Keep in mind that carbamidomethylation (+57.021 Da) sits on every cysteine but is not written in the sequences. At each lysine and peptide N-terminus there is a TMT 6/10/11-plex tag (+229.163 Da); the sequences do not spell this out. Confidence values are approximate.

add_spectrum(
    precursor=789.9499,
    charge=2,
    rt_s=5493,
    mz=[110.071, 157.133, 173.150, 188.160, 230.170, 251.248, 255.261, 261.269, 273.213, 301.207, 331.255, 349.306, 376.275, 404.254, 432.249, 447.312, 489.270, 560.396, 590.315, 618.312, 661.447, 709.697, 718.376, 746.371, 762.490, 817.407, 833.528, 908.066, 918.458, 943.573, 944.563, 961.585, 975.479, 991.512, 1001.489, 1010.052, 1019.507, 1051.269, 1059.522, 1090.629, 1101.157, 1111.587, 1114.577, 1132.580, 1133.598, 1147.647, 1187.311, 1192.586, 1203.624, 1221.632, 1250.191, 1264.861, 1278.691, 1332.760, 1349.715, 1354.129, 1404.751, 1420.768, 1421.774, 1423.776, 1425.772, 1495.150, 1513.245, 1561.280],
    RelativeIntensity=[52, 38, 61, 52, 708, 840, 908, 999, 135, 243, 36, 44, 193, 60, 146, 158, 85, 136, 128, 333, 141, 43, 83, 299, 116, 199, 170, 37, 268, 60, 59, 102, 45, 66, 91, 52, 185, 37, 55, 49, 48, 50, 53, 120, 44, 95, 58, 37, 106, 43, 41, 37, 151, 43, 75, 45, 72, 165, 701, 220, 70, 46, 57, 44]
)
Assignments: y1 = 376.275, y2 = 447.312, y3 = 560.396, y4 = 661.447, y5 = 762.490, y6 = 833.528, y7 = 961.585, y8 = 1090.629, y9 = 1147.647, y10 = 1278.691, b1 = 301.207, b2 = 432.249, b3 = 489.270, b4 = 618.312, b5 = 746.371, b6 = 817.407, b7 = 918.458, b8 = 1019.507, b9 = 1132.580, b10 = 1203.624, y7-H2O = 943.573, y7-NH3 = 944.563, b8-H2O = 1001.489, b9-H2O = 1114.577, a1 = 273.213, a2 = 404.254, a4 = 590.315, a5 = 718.376, a8 = 991.512, cleaved tag = 230.170
Proposed peptide: AMGEQATTLAK
Est. probability: 0.99
Mods: only the fixed ones | Elemental formula: C62[13C]8H121N15[15N]2O21S | Calculated mass: 1577.8853 Da | Cleavages seen: 10 of 10 | Observed mass: 1577.885 Da

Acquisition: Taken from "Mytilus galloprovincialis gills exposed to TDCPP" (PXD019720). Organism(s): Mytilus galloprovincialis. Sample details: run type: fraction series; material: gills; mixed conditions: control, solvent control (acetone) and TDCPP 10 µg/L at 7 and 28 days; extract: high pH reversed-phase peptide fraction; fraction: fraction 5. Protein cleavage by trypsin. The peptides were measured on LTQ Orbitrap Elite.